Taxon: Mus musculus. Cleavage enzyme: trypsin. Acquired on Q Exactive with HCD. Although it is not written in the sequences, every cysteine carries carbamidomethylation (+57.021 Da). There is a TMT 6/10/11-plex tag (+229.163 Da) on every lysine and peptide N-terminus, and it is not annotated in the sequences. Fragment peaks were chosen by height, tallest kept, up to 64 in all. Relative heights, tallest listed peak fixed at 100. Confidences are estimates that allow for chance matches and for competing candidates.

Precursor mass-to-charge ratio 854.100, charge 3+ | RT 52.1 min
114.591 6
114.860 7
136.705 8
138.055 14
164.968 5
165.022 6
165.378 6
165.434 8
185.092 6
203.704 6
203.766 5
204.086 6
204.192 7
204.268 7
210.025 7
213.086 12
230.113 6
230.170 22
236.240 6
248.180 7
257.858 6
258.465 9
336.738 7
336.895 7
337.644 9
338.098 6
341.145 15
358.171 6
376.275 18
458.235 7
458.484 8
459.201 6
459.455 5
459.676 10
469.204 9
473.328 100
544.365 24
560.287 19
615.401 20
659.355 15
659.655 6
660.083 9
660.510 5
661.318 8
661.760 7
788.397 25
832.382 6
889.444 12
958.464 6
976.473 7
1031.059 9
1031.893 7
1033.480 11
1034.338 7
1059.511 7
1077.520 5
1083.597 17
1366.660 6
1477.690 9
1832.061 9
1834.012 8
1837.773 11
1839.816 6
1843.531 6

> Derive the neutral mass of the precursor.
It comes to 2559.278 Da, via (m/z − 1.00728) × 3.

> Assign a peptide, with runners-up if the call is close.
1. SNEVETSTTNGQPDQQAAPK | 0.99

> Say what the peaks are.
185.092 (int(PD-CO)); 213.086 (int(PD)); 230.170 (intact tag); 341.145 (int(QPD)); 376.275 (y1); 469.204 (int(QPDQ)); 473.328 (y2); 544.365 (y3); 560.287 (b3); 615.401 (y4); 659.355 (b4); 788.397 (b5); 889.444 (b6); 958.464 (b7-H2O); 976.473 (b7); 1059.511 (b8-H2O); 1077.520 (b8); 1083.597 (y8); 1477.690 (b12)